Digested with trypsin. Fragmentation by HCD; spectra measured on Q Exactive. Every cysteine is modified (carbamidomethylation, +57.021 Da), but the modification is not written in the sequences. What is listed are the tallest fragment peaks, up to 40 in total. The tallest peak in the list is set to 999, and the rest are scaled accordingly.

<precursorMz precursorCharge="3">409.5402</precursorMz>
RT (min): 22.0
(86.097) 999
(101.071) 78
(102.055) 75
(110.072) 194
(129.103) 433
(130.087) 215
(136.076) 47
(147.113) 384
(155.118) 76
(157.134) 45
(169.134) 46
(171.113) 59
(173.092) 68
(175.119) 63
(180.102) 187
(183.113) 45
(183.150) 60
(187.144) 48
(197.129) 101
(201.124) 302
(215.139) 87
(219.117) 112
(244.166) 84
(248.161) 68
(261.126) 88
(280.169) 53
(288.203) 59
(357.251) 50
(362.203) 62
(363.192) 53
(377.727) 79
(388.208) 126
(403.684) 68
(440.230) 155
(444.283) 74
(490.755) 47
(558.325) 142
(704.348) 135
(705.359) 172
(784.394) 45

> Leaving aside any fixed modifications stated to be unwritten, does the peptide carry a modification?
Yes, namely oxidation on M1.

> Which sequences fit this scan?
M(+15.99)VTPGHACPIK (prob. 0.99)

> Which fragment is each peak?
147.113 [y1]; 357.251 [y3]; 363.192 [y6^2]; 440.230 [y8^2]; 490.755 [y9^2]; 129.103 [y1-H2O]; 130.087 [y1-NH3]; 183.113 [b2-CH4SO]; 219.117 [a2]; 388.208 [precursor-CH4SO^3]; 201.124 [internal VT]; 86.097 [Imm-L/I]; 110.072 [Imm-H]

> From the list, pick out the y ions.
y1, y3, y6, y8 and y9.

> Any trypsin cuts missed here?
It has none.

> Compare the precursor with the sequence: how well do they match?
The theoretical m/z is 409.5389, which gives an error of +3.3 ppm.